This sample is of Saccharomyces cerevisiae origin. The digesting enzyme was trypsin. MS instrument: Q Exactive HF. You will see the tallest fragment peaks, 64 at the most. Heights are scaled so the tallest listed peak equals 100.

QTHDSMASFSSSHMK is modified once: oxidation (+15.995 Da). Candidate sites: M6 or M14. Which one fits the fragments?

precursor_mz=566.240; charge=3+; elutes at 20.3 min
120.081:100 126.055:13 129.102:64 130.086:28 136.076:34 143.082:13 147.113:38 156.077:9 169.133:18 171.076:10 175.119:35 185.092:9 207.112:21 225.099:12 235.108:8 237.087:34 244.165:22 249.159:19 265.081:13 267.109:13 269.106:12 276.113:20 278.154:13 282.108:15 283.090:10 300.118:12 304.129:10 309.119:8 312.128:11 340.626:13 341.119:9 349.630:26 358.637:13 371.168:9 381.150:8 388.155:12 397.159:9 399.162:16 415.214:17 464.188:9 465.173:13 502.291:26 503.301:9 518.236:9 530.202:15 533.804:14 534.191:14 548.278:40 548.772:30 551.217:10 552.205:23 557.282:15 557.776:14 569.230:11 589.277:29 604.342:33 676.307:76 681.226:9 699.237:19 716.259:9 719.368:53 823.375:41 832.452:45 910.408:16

y5 at 589.277, y6 at 676.307 and y7 at 823.375 can be matched with the modification on M6, but not with it on M14. The peptide is QTHDSM[Oxidation]ASFSSSHMK; the site is M6.

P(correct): 0.99
Ions assigned: 120.08 -> imm. F, 129.10 -> y1-H2O, 130.09 -> y1-NH3, 147.11 -> y1, 276.11 -> b5-H2O^2, 278.15 -> y2, 312.13 -> internal SSH, 349.63 -> b6-H2O^2, 358.64 -> b6^2, 399.16 -> internal SSSH, 415.21 -> y3, 464.19 -> b4-H2O, 465.17 -> b4-NH3, 551.22 -> b5-H2O, 552.21 -> b5-NH3, 569.23 -> b5, 589.28 -> y5, 676.31 -> y6, 699.24 -> b6-NH3, 716.26 -> b6, 823.38 -> y7, 910.41 -> y8